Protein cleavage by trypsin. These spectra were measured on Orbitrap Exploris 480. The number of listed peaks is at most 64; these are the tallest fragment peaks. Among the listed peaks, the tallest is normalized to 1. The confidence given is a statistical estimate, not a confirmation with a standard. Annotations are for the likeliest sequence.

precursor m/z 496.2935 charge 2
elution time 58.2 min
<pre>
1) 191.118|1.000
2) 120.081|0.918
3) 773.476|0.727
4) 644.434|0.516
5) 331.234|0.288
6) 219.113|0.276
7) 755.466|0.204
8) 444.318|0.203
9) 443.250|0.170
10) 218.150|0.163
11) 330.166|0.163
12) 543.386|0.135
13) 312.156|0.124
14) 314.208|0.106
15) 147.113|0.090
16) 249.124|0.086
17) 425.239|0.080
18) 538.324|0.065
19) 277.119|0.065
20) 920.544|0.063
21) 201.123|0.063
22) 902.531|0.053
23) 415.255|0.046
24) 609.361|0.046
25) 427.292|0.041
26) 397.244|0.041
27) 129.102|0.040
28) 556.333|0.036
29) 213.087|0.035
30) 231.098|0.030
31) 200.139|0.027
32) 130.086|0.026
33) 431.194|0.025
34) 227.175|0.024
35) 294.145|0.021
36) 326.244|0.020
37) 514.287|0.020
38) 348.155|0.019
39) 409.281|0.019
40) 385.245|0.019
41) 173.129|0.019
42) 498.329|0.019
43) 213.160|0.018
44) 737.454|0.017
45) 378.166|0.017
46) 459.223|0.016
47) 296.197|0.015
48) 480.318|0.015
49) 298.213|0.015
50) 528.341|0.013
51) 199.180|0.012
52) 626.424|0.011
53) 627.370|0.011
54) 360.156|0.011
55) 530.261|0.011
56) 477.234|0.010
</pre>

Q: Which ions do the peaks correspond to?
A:
147.113	y1
218.150	y2
331.234	y3
444.318	y4
543.386	y5
644.434	y6
773.476	y7
920.544	y8
219.113	b2
348.155	b3
129.102	y1-H2O
130.086	y1-NH3
200.139	y2-H2O
201.123	y2-NH3
314.208	y3-NH3
427.292	y4-NH3
626.424	y6-H2O
755.466	y7-H2O
902.531	y8-H2O
431.194	b4-H2O
530.261	b5-H2O
191.118	a2
199.180	int. IL-CO
213.087	int. ET-H2O
213.160	int. VI
227.175	int. IL
231.098	int. ET
249.124	int. FE-CO
277.119	int. FE
298.213	int. ILA
312.156	int. ETV-H2O
326.244	int. VIL
330.166	int. ETV
360.156	int. FET-H2O
378.166	int. FET
443.250	int. ETVI
477.234	int. FETV
120.081	F immonium

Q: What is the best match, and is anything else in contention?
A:
* AFETVILAK (confidence 0.99)

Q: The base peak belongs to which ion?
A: What appears at m/z 191.118 is a2, namely the first 2 residues (AF), charge 1+, minus CO.

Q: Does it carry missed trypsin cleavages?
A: None were missed.